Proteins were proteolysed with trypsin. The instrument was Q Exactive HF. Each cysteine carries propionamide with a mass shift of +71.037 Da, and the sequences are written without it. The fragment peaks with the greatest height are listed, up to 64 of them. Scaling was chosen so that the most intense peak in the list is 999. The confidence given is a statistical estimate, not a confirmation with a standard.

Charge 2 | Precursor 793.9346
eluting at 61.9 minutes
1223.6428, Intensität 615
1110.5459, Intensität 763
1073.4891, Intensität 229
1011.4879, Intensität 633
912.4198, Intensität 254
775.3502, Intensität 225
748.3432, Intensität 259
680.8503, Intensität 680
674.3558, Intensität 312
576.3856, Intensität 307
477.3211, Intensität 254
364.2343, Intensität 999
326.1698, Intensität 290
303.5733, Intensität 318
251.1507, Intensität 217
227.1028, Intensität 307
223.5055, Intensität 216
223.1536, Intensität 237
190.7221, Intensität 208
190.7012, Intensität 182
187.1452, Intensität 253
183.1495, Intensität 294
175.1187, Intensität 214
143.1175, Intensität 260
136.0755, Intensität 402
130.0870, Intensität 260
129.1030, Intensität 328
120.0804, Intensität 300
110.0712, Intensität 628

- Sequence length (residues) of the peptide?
  Length: 13 residues.

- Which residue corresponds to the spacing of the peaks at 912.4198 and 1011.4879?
  The observed gap, 99.0681, agrees with the residue mass of valine (V), 99.0684.

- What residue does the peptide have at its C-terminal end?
  Residue: arginine (R).

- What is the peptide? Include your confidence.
  1. LLHLVVENFPSYR | near certain, 99%

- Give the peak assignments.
    175.1187 y1
  912.4198 y7
  1011.4879 y8
  1223.6428 y10
  680.8503 y11^2
  364.2343 b3
  477.3211 b4
  576.3856 b5
  223.1536 LH-CO internal
  251.1507 LH internal
  110.0712 immonium H
  120.0804 immonium F
  136.0755 immonium Y

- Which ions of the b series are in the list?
  b3, b4 and b5.

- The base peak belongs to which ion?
  The signal at m/z 364.2343 is annotated b3: the first 3 residues (LLH), charge 1+.

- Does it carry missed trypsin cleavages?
  No.